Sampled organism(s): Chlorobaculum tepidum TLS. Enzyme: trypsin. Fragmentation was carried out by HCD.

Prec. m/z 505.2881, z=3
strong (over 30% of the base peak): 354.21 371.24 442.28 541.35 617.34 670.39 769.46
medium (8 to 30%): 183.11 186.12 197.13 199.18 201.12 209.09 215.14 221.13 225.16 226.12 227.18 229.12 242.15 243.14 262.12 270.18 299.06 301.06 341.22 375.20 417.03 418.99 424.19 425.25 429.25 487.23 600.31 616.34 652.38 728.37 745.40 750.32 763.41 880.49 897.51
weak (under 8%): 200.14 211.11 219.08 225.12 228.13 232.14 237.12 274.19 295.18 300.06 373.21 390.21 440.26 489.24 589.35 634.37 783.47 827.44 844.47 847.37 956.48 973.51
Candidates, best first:
- NKFNIQVEVAPVR | confident
Chemical formula: C68H112N20O19 | Mass error: +0.8 ppm | Protein match: Elongation factor G (fusA-2, Q8KG26) | Position in protein: 465-477 | Observed mass: 1512.842 Da
Interpreted peaks: y3^2 at 186.12, int(PV) at 197.13, int(NI-28) at 200.14, int(VE-28) at 201.12, int(VE-18) at 211.11, b2-17 at 226.12, int(NI) at 228.13, int(VE) at 229.12, int(IQ) at 242.15, b2 at 243.14, int(FN) at 262.12, y2 at 274.19, int(IQV) at 341.22, y3-17 at 354.21, y3 at 371.24, b6^2 at 373.21, int(FNI) at 375.20, b3 at 390.21, y4-17 at 425.25, y8-18^2 at 440.26, y4 at 442.28, b4-17 at 487.23, y5 at 541.35, a5 at 589.35, b5-17 at 600.31, b5 at 617.34, y6-18 at 652.38, y6 at 670.39, b6-17 at 728.37, b6 at 745.40, y7 at 769.46, b7-17 at 827.44, b7 at 844.47, y8-17 at 880.49, y8 at 897.51, b8-17 at 956.48, b8 at 973.51